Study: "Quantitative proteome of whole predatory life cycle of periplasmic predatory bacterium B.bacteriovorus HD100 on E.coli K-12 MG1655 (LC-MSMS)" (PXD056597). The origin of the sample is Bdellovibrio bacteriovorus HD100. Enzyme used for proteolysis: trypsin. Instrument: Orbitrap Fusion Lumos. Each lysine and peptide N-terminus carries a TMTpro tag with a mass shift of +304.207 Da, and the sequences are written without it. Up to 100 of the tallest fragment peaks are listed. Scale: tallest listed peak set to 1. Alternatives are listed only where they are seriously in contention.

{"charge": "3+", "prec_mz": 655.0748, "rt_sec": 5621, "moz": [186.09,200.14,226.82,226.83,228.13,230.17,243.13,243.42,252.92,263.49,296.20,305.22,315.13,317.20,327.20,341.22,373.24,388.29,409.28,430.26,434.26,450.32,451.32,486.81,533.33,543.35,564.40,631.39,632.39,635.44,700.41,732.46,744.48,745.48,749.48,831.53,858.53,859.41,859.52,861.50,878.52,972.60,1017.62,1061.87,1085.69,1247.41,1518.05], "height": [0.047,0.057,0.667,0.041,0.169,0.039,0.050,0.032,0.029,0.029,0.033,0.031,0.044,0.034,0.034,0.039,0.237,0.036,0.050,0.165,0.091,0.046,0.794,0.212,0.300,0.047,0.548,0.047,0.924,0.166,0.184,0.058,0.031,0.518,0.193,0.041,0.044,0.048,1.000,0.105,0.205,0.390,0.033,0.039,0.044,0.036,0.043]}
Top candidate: EVVINLIENAIK
Posterior probability: 99%
Modified residues: only the fixed ones
Molecular formula: C77[13C]14H157N17[15N]4O25
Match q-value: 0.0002
Protein's organism: Bdellovibrio bacteriovorus
Identified fragments: 186.09 is internal-NA, 200.14 is internal-IN-CO, 228.13 is internal-IN, 243.13 is internal-IE, 305.22 is intact tag, 315.13 is internal-ENA, 327.20 is internal-VIN, 341.22 is internal-INL, 434.26 is b1, 451.32 is y1, 533.33 is b2, 564.40 is y2, 632.39 is b3, 635.44 is y3, 732.46 is y4-NH3, 745.48 is b4, 749.48 is y4, 831.53 is a5, 859.52 is b5, 861.50 is y5-NH3, 878.52 is y5, 972.60 is b6, 1085.69 is b7